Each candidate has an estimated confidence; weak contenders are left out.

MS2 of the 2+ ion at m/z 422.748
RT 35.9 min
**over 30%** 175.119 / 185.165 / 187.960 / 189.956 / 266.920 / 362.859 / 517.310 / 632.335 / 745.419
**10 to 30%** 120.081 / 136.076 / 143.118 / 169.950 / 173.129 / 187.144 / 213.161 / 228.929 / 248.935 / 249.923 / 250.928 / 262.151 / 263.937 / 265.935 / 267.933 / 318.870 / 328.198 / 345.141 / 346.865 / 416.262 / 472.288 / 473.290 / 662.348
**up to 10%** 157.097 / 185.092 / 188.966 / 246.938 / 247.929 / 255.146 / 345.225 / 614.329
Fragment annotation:
175.119 y1
345.225 y3
416.262 y4
517.310 y5
632.335 y6
745.419 y7
213.161 b2
328.198 y3-NH3
614.329 y6-H2O
185.165 a2
345.141 int(DTAG)
Best match: VLDTAGIR
Estimated confidence: 99%
PTMs: none
Cleavages seen: 6 of 7
Source protein: Myosin motor domain-containing protein (PTSG_09865, F2UND0)
Position in protein: 627-634
Precursor neutral mass: 843.481 Da
Stretches of unproven order: G6-I7

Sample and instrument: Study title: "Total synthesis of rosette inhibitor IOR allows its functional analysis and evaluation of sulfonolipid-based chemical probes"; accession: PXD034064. Proteins were proteolysed with trypsin.